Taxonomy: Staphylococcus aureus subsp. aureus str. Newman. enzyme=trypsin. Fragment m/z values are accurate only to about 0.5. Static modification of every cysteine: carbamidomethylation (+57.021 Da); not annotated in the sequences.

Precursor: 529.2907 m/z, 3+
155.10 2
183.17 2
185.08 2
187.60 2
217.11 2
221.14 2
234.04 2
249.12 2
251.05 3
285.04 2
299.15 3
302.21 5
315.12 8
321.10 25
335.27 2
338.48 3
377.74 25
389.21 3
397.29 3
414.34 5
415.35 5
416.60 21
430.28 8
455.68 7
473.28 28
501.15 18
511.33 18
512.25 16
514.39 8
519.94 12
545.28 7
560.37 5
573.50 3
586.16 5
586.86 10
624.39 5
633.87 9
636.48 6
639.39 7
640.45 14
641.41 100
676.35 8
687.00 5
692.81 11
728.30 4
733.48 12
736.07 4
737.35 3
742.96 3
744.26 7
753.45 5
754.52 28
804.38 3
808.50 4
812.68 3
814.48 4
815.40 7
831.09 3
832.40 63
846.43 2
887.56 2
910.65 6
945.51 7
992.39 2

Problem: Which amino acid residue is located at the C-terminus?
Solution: That is lysine (K).

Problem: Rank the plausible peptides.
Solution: SNLVMMGVLPLEFK(+8.01), 99%

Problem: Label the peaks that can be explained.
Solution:
- b2-NH3, 185.08
- y2, 302.21
- b3, 315.12
- y5++, 321.10
- y6++, 377.74
- b4-NH3, 397.29
- b4, 414.34
- b8++, 416.60
- b9++, 473.28
- b5, 545.28
- y10++, 586.86
- y5-NH3, 624.39
- b12-H2O++, 633.87
- y11++, 636.48
- y5, 641.41
- b6, 676.35
- y12++, 692.81
- b7, 733.48
- y6, 754.52
- b8-NH3, 815.40
- b8, 832.40
- y8, 910.65
- b9, 945.51

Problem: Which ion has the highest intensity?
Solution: The signal at m/z 641.41 corresponds to y5, namely the last 5 residues (PLEFK), charge 1+.

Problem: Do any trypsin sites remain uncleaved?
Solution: None were missed.

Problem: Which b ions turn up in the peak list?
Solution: b3, b4, b5, b6, b7, b8 and b9.